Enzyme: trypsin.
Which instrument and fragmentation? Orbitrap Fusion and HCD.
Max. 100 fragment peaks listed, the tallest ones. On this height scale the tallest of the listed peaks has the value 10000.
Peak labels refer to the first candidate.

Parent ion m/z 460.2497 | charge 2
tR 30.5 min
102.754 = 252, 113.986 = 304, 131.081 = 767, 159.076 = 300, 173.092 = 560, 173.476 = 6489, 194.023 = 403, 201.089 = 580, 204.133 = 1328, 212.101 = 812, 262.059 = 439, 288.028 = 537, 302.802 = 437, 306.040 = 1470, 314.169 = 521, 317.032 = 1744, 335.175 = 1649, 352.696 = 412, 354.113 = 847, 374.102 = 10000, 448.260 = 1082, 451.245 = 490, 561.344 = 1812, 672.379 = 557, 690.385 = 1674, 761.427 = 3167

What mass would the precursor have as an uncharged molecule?
918.485 Da, which is the difference m/z − 1.00728 multiplied by 2.

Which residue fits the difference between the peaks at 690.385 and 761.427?
The residue mass of alanine (A) is 71.037, which matches the gap of 71.042.

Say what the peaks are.
131.08	a2
159.08	b2
204.13	y2
212.10	b3-H2O
314.17	internal AEI
335.18	y3
448.26	y4
451.25	prec-H2O++
561.34	y5
672.38	y6-H2O
690.39	y6
761.43	y7

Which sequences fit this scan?
1) GTAEILMGK	high, 99%

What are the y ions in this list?
y2, y3, y4, y5, y6 and y7.

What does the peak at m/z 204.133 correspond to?
The signal at m/z 204.133 corresponds to y2, namely the last 2 residues (GK), charge 1+.

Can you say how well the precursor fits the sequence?
Since the calculated m/z is 460.2495, the error works out to +0.4 ppm.

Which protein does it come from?
60S acidic ribosomal protein P0 (rpp0, B6K7X3), residues 47 to 55.